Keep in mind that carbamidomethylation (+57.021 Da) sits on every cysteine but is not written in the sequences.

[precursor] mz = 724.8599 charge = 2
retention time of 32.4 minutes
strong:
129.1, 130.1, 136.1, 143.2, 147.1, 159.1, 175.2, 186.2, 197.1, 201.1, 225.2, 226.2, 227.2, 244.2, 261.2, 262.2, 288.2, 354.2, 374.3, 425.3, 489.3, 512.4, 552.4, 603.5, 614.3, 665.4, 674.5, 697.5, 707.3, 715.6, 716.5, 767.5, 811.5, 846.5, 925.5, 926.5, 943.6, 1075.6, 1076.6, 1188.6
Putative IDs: {"[Gln->pyro-Glu]-QLEAVNHANDINK": 0.99}
Modified residues: cyclisation to pyroglutamate on the N-terminus; Mass error: -0.2 ppm; Matched intensity: 62%; Cleavages seen: 11 of 12; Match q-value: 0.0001; Stretches of unproven order: Q1-L2
Interpreted peaks:
y1-H2O 129.1
y1 147.1
a2 197.1
b2 225.2
y2-NH3 244.2
y2 261.2
b3 354.2
y3 374.3
b4 425.3
y4 489.3
y5 603.5
y6 674.5
y7 811.5
b8 846.5
y8 925.5
y8 13C 926.5
b9-NH3 943.6
b10 1075.6
b10 13C 1076.6
b11 1188.6

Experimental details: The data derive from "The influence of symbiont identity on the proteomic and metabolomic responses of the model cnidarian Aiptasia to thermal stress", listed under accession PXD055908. Species sampled: Exaiptasia diaphana. The sample: material: host tissue fraction (symbionts removed). The digest was prepared with trypsin. Acquired on Orbitrap Fusion Lumos with HCD. Fragment m/z values are accurate only to about 0.5.